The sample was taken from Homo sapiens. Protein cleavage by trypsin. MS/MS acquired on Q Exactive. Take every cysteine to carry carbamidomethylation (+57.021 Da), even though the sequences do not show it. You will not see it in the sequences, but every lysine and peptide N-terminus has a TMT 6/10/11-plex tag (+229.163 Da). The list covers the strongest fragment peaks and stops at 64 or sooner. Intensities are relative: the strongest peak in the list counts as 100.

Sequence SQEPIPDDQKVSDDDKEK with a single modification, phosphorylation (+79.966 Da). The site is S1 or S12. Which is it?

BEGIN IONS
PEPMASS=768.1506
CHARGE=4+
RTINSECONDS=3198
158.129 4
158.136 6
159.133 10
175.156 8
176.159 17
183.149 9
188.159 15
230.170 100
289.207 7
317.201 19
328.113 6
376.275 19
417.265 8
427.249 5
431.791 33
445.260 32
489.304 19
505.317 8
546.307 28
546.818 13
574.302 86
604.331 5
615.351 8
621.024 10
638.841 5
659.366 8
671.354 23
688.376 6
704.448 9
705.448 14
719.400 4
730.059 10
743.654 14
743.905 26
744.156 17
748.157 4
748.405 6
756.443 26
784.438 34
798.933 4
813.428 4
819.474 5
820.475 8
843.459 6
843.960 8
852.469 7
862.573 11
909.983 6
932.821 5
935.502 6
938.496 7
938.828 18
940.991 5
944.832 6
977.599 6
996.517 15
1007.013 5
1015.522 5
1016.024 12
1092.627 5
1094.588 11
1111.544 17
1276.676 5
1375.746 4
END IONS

The modification sits at S12, so the peptide is SQEPIPDDQKVS[Phospho]DDDKEK. S12 accounts for b2 at 445.260, b3 at 574.302 and b5 at 784.438, which S1 cannot do.

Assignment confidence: very strong
Ions assigned:
intact tag: 230.170
a1: 289.207
b1: 317.201
internal PDD: 328.113
y1: 376.275
a2: 417.265
b2-H2O: 427.249
y3(2+): 431.791
b2: 445.260
y4(2+): 489.304
y2: 505.317
a3: 546.307
y5(2+): 546.818
b3: 574.302
y6(2+): 604.331
y7-H3PO4(2+): 638.841
b4: 671.354
y8-H3PO4(2+): 688.376
parent-H3PO4(4+): 743.654
parent-H3PO4(4+) isotope: 743.905
parent-H3PO4(4+) 2nd isotope: 744.156
a5: 756.443
b5: 784.438
b10(2+): 798.933
internal PDDQK: 813.428
y3: 862.573
y4: 977.599
b7: 996.517
y5: 1092.627
y13-H3PO4(2+): 1094.588
b8: 1111.544
y7-H3PO4: 1276.676
y8-H3PO4: 1375.746